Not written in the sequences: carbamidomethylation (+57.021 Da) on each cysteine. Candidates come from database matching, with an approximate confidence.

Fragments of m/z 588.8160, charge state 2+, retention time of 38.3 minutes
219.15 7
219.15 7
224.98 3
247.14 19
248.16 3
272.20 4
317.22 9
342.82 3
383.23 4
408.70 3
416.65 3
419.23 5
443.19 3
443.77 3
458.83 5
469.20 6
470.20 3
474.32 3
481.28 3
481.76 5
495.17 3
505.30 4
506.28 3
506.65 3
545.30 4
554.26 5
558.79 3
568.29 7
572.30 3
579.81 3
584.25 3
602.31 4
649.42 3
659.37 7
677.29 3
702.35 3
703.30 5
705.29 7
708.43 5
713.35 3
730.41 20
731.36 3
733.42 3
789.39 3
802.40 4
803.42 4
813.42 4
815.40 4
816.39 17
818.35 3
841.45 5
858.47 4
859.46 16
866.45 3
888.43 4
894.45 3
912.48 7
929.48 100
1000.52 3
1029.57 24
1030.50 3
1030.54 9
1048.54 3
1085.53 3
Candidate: FVAEAYILTK + a sodium ion in place of a proton (+21.982 Da) (site open), highly likely, 90%
From protein: Elongation factor Tu (tufA, Q99QM0)
Residues: 307-316
Precursor neutral mass: 1175.617 Da
Peaks accounted for:
219.15 7 a2
219.15 7 ?
224.98 3 ?
247.14 19 b2
248.16 3 y2
272.20 4 ?
317.22 9 ?
342.82 3 ?
383.23 4 ?
408.70 3 ?
416.65 3 ?
419.23 5 ?
443.19 3 ?
443.77 3 ?
458.83 5 ?
469.20 6 b4
470.20 3 ?
474.32 3 y4
481.28 3 ?
481.76 5 ?
495.17 3 ?
505.30 4 ?
506.28 3 y9-H2O++
506.65 3 ?
545.30 4 ?
554.26 5 ?
558.79 3 ?
568.29 7 ?
572.30 3 ?
579.81 3 parent-H2O++
584.25 3 ?
602.31 4 ?
649.42 3 ?
659.37 7 ?
677.29 3 ?
702.35 3 ?
703.30 5 b6
705.29 7 ?
708.43 5 y6
713.35 3 ?
730.41 20 ?
731.36 3 ?
733.42 3 ?
789.39 3 ?
802.40 4 ?
803.42 4 ?
813.42 4 ?
815.40 4 ?
816.39 17 b7
818.35 3 ?
841.45 5 y7-H2O
858.47 4 ?
859.46 16 y7
866.45 3 ?
888.43 4 ?
894.45 3 ?
912.48 7 y8-H2O
929.48 100 b8
1000.52 3 ?
1029.57 24 y9
1030.50 3 ?
1030.54 9 b9
1048.54 3 ?
1085.53 3 ?

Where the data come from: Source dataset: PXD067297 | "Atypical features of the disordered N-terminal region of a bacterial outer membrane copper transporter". Organism of origin: Caulobacter vibrioides NA1000. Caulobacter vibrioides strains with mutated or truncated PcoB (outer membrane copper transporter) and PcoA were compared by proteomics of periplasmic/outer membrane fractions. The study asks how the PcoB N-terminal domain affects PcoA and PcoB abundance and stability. Experimental condition: strain: NA1000; medium: PYE. Protease for the digest: trypsin. For these measurements the instrument was timsTOF Pro.